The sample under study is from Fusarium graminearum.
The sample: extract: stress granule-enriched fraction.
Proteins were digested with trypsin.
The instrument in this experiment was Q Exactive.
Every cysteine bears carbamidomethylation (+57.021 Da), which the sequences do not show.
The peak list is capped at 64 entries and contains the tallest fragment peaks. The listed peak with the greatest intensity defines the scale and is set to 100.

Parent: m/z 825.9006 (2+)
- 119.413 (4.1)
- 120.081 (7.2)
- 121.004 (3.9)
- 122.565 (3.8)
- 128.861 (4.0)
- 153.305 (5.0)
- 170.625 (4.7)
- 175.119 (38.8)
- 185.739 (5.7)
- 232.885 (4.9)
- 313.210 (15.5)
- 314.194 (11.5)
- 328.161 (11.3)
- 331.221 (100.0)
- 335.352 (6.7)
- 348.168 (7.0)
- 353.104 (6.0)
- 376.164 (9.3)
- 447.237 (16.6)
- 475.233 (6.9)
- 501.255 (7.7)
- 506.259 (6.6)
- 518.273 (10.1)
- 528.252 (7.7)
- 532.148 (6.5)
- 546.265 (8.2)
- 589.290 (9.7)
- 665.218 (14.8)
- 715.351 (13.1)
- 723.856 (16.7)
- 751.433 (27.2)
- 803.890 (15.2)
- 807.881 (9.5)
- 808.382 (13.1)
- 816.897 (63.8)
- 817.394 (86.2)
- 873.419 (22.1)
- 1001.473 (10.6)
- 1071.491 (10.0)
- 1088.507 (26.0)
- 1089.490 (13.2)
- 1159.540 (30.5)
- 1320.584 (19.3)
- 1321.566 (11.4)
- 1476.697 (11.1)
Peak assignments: 175.119 (y1 +R); 331.221 (y2 +R); 723.856 (y15^2+); 376.164 (b5); 475.233 (b6 +V); 546.265 (b7 +A); 1320.584 (b15); 1476.697 (b16 +R); 313.210 (y2-18); 314.194 (y2-17); 715.351 (y6-17); 873.419 (y8-17); 1001.473 (y9-17); 1088.507 (y10-17); 1159.540 (y11-17); 528.252 (b7-18); 348.168 (a5); 447.237 (a6); 518.273 (a7); 816.897 (prec-18^2+); 817.394 (prec-17^2+); 120.081 (imm. F)
Plausible peptides: {"FGGGGVASQSATNADRR": 0.90}
PTMs: none; Monoisotopic mass: 1649.7870 Da; Error: -0.2 ppm; Cleavages seen: 6 of 16; Source protein: Chromosome 1, complete genome (FG01187.1, I1RC84); Location: 11-27; Protein's organism: Gibberella zeae; Observed mass: 1649.787 Da